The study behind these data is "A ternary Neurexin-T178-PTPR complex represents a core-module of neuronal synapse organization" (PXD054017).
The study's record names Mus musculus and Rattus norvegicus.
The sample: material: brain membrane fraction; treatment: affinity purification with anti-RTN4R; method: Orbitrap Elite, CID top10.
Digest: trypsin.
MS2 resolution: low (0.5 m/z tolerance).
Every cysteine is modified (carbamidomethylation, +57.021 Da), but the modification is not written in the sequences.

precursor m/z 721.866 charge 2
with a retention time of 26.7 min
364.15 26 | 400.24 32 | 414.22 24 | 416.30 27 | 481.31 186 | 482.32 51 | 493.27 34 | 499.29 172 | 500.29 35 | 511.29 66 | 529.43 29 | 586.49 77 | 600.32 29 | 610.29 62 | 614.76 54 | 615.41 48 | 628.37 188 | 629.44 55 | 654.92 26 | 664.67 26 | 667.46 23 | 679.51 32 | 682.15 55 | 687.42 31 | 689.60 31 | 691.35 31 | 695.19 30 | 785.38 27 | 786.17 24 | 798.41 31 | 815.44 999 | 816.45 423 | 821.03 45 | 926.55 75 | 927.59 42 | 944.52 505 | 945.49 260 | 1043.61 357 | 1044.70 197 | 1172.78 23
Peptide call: [Formyl]-SVGKVEPSSQSPGR (fairly confident); else S[Formyl]VGKVEPSSQSPGR (doubtful)
Localization is not certain.
Modifications: formylation on the N-terminus | Chemical formula: C59H99N19O23 | Theoretical neutral mass: 1441.7161 Da | Bond coverage: 5 of 13 | Order taken from the database: S1-G3, P7-Q10, S11-R14
Ion assignments (best match):
416.30 → y4
815.44 → y8
944.52 → y9
1043.61 → y10
586.49 → y11++
400.24 → b4
499.29 → b5
628.37 → b6
798.41 → y8-NH3
926.55 → y9-H2O
481.31 → b5-H2O
610.29 → b6-H2O
600.32 → a6
500.29 → b5 isotope
629.44 → b6 isotope
816.45 → y8 isotope
927.59 → y9-H2O isotope
945.49 → y9 isotope
1044.70 → y10 isotope